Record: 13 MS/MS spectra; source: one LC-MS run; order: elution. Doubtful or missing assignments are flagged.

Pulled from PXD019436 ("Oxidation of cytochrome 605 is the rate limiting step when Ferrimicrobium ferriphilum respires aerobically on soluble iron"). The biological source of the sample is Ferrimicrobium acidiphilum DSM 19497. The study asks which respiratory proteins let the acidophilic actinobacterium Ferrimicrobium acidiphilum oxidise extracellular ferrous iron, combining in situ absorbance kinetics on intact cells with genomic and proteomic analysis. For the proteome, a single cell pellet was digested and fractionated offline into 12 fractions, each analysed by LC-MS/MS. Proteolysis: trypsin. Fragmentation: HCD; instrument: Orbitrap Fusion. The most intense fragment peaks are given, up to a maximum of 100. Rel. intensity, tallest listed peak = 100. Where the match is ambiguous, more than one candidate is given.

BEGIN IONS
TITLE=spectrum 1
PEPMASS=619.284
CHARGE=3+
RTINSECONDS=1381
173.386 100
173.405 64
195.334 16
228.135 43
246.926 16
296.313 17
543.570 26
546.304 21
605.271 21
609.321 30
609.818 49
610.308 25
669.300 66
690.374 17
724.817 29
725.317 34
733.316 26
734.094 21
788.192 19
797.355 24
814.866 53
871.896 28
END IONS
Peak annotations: 605.271 (y10++) | 669.300 (y12++ +GA) | 733.316 (y13++ +Q) | 814.866 (y14++ +Y) | 871.896 (y15++ +N) | 228.135 (b2+ +IN) | 724.817 (y13-NH3++) | 725.317 (y13-NH3++ isotope)
Candidates:
  INYQGASGNENFNKYH | fairly confident, 90%
Monoisotopic mass: 1854.8285 Da
Cleavages seen: 5 of 15
Termini: one end was not made by the enzyme

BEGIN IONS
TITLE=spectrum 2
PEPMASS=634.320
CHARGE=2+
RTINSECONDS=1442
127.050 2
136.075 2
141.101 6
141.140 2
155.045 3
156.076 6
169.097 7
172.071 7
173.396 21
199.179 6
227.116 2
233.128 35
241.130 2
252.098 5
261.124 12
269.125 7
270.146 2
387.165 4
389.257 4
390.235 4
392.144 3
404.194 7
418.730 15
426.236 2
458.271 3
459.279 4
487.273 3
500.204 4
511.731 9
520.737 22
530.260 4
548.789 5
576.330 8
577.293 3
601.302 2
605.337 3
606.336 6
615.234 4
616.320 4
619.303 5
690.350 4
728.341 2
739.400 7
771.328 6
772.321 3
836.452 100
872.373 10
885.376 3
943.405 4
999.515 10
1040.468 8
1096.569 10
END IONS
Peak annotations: 156.076 (y1+ +H) | 227.116 (y2+ +A) | 500.204 (y5+ +GSE) | 615.234 (y6+ +D) | 771.328 (y8+ +GV) | 872.373 (y9+ +T) | 943.405 (y10+ +A) | 1040.468 (y11+ +P) | 520.737 (y11++) | 511.731 (y11-H2O++) | 199.179 (a2+)
Candidates:
  LLPATGVDGSEAH as its M+1 isotope | confident, 99%
Monoisotopic mass: 1265.6252 Da
Cleavages seen: 8 of 12

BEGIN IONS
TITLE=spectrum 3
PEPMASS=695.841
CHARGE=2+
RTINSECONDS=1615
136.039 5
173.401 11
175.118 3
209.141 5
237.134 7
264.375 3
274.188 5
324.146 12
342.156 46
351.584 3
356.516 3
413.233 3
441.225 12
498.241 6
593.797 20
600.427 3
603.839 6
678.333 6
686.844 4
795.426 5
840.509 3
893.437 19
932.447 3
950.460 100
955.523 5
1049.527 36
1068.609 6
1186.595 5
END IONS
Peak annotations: 175.118 (y1+ +R) | 274.188 (y2+ +V) | 893.437 (y7+) | 950.460 (y8+ +G) | 1049.527 (y9+ +V) | 1186.595 (y10+ +H) | 593.797 (y10++) | 342.156 (b3+ +GFH) | 441.225 (b4+ +V) | 498.241 (b5+ +G) | 932.447 (y8-H2O+) | 324.146 (b3-H2O+) | 413.233 (a4+) | 209.141 (internal HV-CO) | 237.134 (internal HV)
Candidates:
  GFHVGPYQ[+0.9840]TEVR | fairly confident, 90%
Monoisotopic mass: 1389.6677 Da
Cleavages seen: 6 of 11

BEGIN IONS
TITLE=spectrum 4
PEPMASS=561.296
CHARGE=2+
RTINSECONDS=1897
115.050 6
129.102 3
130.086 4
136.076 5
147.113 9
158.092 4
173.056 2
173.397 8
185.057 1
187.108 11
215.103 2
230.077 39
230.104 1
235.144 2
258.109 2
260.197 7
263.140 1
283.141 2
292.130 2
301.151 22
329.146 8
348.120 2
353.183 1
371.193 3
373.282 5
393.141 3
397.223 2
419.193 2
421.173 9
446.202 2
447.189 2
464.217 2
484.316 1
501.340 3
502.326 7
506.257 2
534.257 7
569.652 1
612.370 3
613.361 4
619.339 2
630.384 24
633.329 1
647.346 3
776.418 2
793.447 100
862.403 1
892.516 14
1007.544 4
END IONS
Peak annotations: 147.113 (y1+ +K) | 260.197 (y2+ +L) | 373.282 (y3+ +L) | 502.326 (y4+ +Q[+0.9840]) | 630.384 (y5+ +Q) | 793.447 (y6+ +Y) | 397.223 (y6++) | 892.516 (y7+ +V) | 1007.544 (y8+ +D) | 115.050 (b2+ +GG) | 230.077 (b3+ +D) | 329.146 (b4+ +V) | 862.403 (b8+) | 129.102 (y1-H2O+) | 130.086 (y1-NH3+) | 484.316 (y4-H2O+) | 613.361 (y5-NH3+) | 776.418 (y6-NH3+) | 301.151 (a4+) | 173.056 (internal GD) | 187.108 (internal DV-CO) | 215.103 (internal DV) | 235.144 (internal VY-CO) | 258.109 (internal QQ[+0.9840]) | 263.140 (internal VY) | 292.130 (internal YQ) | 371.193 (internal QQ[+0.9840]L) | 421.173 (internal YQQ[+0.9840]) | 534.257 (internal YQQ[+0.9840]L) | 136.076 (Y immonium)
Candidates:
  GGDVYQQ[+0.9840]LLK | fairly confident, 85%
  GGDVYQ[+0.9840]QLLK | doubtful, 10%
The peaks do not settle the modification site.
Monoisotopic mass: 1120.5764 Da
Cleavages seen: 8 of 9

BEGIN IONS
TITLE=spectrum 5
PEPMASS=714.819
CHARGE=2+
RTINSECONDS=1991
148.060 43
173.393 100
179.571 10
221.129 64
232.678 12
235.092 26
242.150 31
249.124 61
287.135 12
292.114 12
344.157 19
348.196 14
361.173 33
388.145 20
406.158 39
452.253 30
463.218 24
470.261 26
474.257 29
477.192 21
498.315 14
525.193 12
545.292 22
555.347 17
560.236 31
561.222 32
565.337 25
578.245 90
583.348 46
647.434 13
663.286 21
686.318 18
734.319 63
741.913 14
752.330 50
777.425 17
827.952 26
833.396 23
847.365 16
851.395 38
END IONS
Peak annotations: 148.060 (y1+ +E) | 235.092 (y2+ +S) | 292.114 (y3+ +G) | 406.158 (y4+ +N) | 477.192 (y5+ +A) | 578.245 (y6+ +T) | 249.124 (b2+ +TF) | 348.196 (b3+ +V) | 463.218 (b4+ +D) | 752.330 (b7+ +SMA) | 851.395 (b8+ +V) | 388.145 (y4-H2O+) | 560.236 (y6-H2O+) | 561.222 (y6-NH3+) | 663.286 (b6-H2O+) | 734.319 (b7-H2O+) | 833.396 (b8-H2O+) | 221.129 (a2+) | 287.135 (internal TAN) | 344.157 (internal TANG)
Candidates:
  TFVDSMAVTANGSE | confident, 99%
Monoisotopic mass: 1427.6239 Da
Cleavages seen: 10 of 13
Termini: one end was not made by the enzyme

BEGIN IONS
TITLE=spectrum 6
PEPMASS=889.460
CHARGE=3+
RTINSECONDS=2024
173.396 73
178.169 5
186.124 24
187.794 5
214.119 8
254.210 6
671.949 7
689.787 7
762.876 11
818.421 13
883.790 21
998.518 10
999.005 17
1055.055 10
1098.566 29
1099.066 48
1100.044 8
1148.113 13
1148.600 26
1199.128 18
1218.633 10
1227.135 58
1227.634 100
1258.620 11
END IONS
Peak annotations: 1258.620 (y11+) | 998.518 (y17++) | 1055.055 (y18++ +L) | 1098.566 (y19++ +S) | 1148.113 (y20++ +V) | 1227.135 (y22++ +GT) | 818.421 (y22+++) | 214.119 (b2+ +NV) | 1218.633 (y22-NH3++) | 186.124 (a2+) | 883.790 (prec-NH3+++) | 1099.066 (y19++ isotope) | 1227.634 (y22++ isotope)
Candidates:
  NVGTVSLEETIHKN[+0.9840]NLEAVEEIAR | tentative, 50%
  NVGTVSLEETIHKNN[+0.9840]LEAVEEIAR | doubtful, 30%
The peaks do not settle the modification site.

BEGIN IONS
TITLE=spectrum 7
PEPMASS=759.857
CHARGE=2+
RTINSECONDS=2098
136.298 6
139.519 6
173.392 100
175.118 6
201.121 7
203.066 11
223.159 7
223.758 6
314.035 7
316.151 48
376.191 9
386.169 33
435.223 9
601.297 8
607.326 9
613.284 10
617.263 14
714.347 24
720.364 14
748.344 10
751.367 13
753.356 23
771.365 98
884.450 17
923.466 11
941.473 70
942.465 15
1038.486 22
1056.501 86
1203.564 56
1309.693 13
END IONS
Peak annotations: 386.169 (y3+ +HTE) | 714.347 (y6+ +TQV) | 771.365 (y7+ +G) | 884.450 (y8+ +L) | 941.473 (y9+ +G) | 1056.501 (y10+ +D) | 1203.564 (y11+ +F) | 203.066 (b2+ +SD) | 316.151 (b3+ +L) | 748.344 (b7+) | 753.356 (y7-H2O+) | 923.466 (y9-H2O+) | 1038.486 (y10-H2O+) | 617.263 (b6-H2O+) | 376.191 (internal DLF)
Candidates:
  SDLFDGLGTQVHTE | confident, 99%
Monoisotopic mass: 1517.6998 Da
Cleavages seen: 8 of 13
Termini: one end was not made by the enzyme

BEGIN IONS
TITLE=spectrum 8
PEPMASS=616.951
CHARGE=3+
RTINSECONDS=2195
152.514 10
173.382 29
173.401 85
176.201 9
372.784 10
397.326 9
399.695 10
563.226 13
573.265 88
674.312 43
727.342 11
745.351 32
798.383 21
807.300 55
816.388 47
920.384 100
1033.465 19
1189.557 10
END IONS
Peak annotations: 573.265 (y5+) | 674.312 (y6+ +T) | 745.351 (y7+ +A) | 816.388 (y8+ +A) | 563.226 (b4+) | 807.300 (b6+ +DE) | 920.384 (b7+ +L) | 1033.465 (b8+ +L) | 727.342 (y7-H2O+) | 798.383 (y8-H2O+) | 399.695 (y8-H2O++)
Candidates:
  DHYFDELLAATPDRAD | fairly confident, 90%
Monoisotopic mass: 1847.8326 Da
Cleavages seen: 7 of 15
Termini: one end was not made by the enzyme

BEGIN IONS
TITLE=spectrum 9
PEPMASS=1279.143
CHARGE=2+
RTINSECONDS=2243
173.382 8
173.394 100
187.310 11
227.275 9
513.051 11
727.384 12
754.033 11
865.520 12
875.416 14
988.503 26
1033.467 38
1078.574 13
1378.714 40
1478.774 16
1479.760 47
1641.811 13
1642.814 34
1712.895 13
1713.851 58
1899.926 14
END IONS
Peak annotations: 1078.574 (y10+) | 1378.714 (y13+ +N[+0.9840]GQ) | 1479.760 (y14+ +T) | 1642.814 (y15+ +Y) | 1713.851 (y16+ +A) | 1899.926 (y18+ +SV)
Candidates:
  NLLTSESVAYTN[+0.9840]GQNYVNATGLVK | tentative, 40%
  NLLTSESVAYTNGQ[+0.9840]NYVNATGLVK | doubtful, 15%
  NLLTSESVAYTNGQNYVN[+0.9840]ATGLVK | doubtful, 10%
  NLLTSESVAYTNGQN[+0.9840]YVNATGLVK | doubtful, 10%
The peaks do not settle the modification site.

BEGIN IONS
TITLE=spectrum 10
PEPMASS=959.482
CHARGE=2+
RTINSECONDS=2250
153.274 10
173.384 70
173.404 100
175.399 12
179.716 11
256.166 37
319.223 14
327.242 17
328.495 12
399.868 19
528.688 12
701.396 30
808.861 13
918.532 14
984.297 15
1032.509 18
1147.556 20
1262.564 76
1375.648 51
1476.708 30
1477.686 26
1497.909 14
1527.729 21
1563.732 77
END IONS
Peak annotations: 701.396 (y6+) | 1032.509 (y8+ +EW[+15.9949]) | 1147.556 (y9+ +D) | 1262.564 (y10+ +D) | 1375.648 (y11+ +I) | 1476.708 (y12+ +T) | 1563.732 (y13+ +S) | 256.166 (b3+ +AAI)
Candidates:
  AAIVSTIDDEW[+15.9949]GNELIR | leaning, 75%

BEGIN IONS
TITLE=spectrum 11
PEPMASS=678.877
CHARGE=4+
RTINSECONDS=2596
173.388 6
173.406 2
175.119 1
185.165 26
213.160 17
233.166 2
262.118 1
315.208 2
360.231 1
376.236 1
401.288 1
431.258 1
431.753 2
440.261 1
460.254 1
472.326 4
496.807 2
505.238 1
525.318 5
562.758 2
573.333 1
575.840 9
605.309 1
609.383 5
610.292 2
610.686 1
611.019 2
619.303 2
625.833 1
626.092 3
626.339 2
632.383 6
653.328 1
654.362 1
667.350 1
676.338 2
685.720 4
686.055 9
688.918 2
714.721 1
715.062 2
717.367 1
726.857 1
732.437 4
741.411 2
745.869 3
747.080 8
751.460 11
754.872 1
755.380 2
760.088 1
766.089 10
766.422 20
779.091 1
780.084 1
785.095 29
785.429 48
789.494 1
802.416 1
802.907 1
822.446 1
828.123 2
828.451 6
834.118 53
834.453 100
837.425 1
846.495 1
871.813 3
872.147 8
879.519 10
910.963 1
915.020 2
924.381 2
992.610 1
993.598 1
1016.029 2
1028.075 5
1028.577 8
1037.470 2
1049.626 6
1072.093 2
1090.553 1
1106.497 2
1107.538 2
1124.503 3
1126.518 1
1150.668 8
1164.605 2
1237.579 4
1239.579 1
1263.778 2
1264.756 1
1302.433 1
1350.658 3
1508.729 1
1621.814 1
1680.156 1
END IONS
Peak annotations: 175.119 (y1+ +R) | 401.288 (y3+ +LL) | 472.326 (y4+ +A) | 609.383 (y5+ +H) | 751.460 (y7+ +AA) | 376.236 (y7++) | 879.519 (y8+ +Q) | 440.261 (y8++) | 992.610 (y9+ +L) | 496.807 (y9++) | 1049.626 (y10+ +G) | 525.318 (y10++) | 1150.668 (y11+ +T) | 575.840 (y11++) | 632.383 (y12++ +L) | 688.918 (y13++ +I) | 732.437 (y14++ +S) | 846.495 (y16++ +DI) | 915.020 (y17++ +H) | 1028.075 (y19++ +PE) | 685.720 (y19+++) | 714.721 (y20+++ +S) | 747.080 (y21+++ +P) | 766.089 (y22+++ +G) | 785.095 (y23+++ +G) | 834.118 (y24+++ +F) | 871.813 (y25+++ +L) | 213.160 (b2+ +VL) | 360.231 (b3+ +F) | 431.753 (y8-NH3++) | 185.165 (a2+) | 262.118 (internal FGG) | 686.055 (y19+++ isotope) | 715.062 (y20+++ isotope) | 766.422 (y22+++ isotope) | 785.429 (y23+++ isotope) | 834.453 (y24+++ isotope) | 872.147 (y25+++ isotope) | 1028.577 (y19++ isotope)
Candidates:
  VLFGGPSPEHDISILTGLQAAHALLR | confident, 99%
Monoisotopic mass: 2711.4759 Da
Cleavages seen: 21 of 25
Termini: one end was not made by the enzyme

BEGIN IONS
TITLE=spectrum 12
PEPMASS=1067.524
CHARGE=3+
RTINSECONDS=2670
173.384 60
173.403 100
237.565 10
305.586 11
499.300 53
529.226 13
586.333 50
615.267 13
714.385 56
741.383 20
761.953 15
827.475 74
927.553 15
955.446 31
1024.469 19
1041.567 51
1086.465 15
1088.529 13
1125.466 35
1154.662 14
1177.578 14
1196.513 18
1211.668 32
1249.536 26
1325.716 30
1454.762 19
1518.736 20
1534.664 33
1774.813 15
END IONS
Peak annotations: 499.300 (y4+) | 586.333 (y5+ +S) | 714.385 (y6+ +Q) | 827.475 (y7+ +I) | 1041.567 (y9+ +DV) | 1154.662 (y10+ +L) | 1211.668 (y11+ +G) | 1325.716 (y12+ +N) | 1454.762 (y13+ +E) | 615.267 (b6+) | 1086.465 (b10+) | 1249.536 (b11+ +Y) | 1534.664 (b14+ +EGV)
Candidates:
  EAVEDAVQ[+0.9840]ENYEGVIVENGLDVIQSPNLR | tentative, 45%
  EAVEDAVQEN[+0.9840]YEGVIVENGLDVIQSPNLR | tentative, 40%
The peaks do not settle the modification site.

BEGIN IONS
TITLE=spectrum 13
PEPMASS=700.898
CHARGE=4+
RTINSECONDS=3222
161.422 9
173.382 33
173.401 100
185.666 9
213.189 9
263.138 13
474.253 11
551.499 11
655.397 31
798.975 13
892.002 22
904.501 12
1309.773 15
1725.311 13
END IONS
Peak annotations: 1309.773 (y12+) | 655.397 (y12++) | 798.975 (y15++ +SSI) | 892.002 (y17++ +GE) | 263.138 (b2+ +VY) | 904.501 (b9+)
Candidates:
  VYLFGPGVALGESSIPAVVAVLEDLRK as its M+1 isotope | tentative, 60%